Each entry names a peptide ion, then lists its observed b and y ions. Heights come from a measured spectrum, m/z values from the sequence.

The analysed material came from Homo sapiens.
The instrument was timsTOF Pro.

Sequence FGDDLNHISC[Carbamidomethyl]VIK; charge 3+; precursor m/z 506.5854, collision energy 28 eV
435.15 25 b4
485.76 100 y8^2+
519.30 66 y4
542.30 55 y9^2+
548.24 80 b5
599.82 66 y10^2+
606.33 51 y5
657.33 80 y11^2+
685.84 93 y12^2+
686.32 57 b12^2+
719.41 21 y6
1083.60 37 y9

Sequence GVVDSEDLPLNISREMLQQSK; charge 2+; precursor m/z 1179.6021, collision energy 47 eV
362.20 84 y3
490.26 6 y4
603.35 36 y5
702.29 47 b7
734.39 54 y6
815.38 83 b8
863.43 69 y7
912.43 57 b9
1025.52 100 b10
1252.64 27 b12

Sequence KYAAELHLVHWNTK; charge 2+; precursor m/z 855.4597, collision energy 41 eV
362.20 63 y3
434.24 42 b4
548.28 43 y4
563.28 47 b5
676.37 63 b6
685.34 62 y5
784.41 74 y6
813.43 59 b7
897.49 45 y7
926.51 67 b8
1025.58 41 b9
1034.55 60 y8
1162.64 30 b10
1276.68 100 y10
1347.72 40 y11
1348.72 11 b11

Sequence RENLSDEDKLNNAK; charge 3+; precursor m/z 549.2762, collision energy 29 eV
218.15 6 y2
286.15 10 b2
332.19 9 y3
344.21 13 y6^2+
358.17 20 b6^2+
400.19 33 b3
401.72 21 y7^2+
446.24 46 y4
466.25 9 y8^2+
513.28 18 b4
523.76 25 y9^2+
544.25 12 b9^2+
559.32 39 y5
567.28 11 y10^2+
600.31 16 b5
600.80 9 b10^2+
657.82 35 b11^2+
687.41 21 y6
714.84 20 b12^2+
715.34 100 b6
750.36 15 b13^2+
802.44 17 y7
844.38 28 b7
931.48 8 y8
959.41 38 b8
1046.51 9 y9
1087.50 10 b9
1133.54 7 y10
1200.59 6 b10

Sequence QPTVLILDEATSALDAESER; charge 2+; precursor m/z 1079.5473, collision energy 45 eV
391.19 98 y3
520.24 31 y4
652.40 58 b6
706.30 83 y6
765.49 34 b7
819.38 61 y7
977.45 96 y9
1078.50 100 y10
1080.59 70 b10
1149.54 83 y11
1393.61 64 y13
1619.78 50 y15

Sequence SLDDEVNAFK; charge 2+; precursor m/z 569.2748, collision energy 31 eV
294.18 22 y2
316.15 28 b3
365.22 19 y3
431.18 20 b4
479.26 22 y4
560.22 16 b5
578.33 22 y5
707.37 39 y6
822.40 23 y7
844.37 39 b8
937.43 100 y8
1050.51 20 y9

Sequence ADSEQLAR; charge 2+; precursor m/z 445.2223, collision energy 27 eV
246.16 33 y2
359.24 26 y3
403.15 36 b4
487.30 49 y4
616.34 20 y5
644.29 28 b6
703.37 100 y6
818.40 38 y7

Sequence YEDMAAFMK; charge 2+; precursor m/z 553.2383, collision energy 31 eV
293.11 51 b2
408.14 44 b3
425.22 68 y3
496.26 19 y4
567.30 34 y5
698.34 62 y6
813.36 59 y7
942.41 100 y8